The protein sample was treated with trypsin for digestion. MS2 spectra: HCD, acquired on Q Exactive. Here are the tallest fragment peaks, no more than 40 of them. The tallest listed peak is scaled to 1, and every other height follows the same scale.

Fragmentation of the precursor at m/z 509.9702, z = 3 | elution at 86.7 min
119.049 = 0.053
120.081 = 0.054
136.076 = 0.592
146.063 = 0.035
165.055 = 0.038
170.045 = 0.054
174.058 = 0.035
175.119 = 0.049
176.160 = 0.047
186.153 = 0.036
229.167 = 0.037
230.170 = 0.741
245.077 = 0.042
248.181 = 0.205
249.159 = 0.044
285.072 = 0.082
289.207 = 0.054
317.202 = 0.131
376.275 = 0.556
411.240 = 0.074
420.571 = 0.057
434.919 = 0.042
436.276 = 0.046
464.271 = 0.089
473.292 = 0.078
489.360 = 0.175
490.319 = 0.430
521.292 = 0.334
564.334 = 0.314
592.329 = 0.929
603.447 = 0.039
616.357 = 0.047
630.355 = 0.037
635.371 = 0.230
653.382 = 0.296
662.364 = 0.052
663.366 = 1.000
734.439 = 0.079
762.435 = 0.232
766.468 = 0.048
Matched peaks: 376.275 y1 +K[TMT6plex] | 490.319 y2 +N | 653.382 y3 +Y | 766.468 y4 +I | 317.202 b1 +[TMT6plex]-S | 464.271 b2 +F | 521.292 b3 +G | 592.329 b4 +A | 663.366 b5 +A | 762.435 b6 +V | 473.292 y2-NH3 | 635.371 y3-H2O | 289.207 a1 | 436.276 a2 | 564.334 a4 | 734.439 a6 | 120.081 imm. F | 136.076 imm. Y | 230.170 whole tag
Proposed peptides: {"[TMT6plex]-SFGAAVIYNK[TMT6plex]": "99%"}
Chemical formula: C66[13C]8H116N14[15N]2O18
Intensity explained: 83%
Backbone bonds with an ion: 9 of 9
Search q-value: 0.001
Precursor neutral mass: 1526.889 Da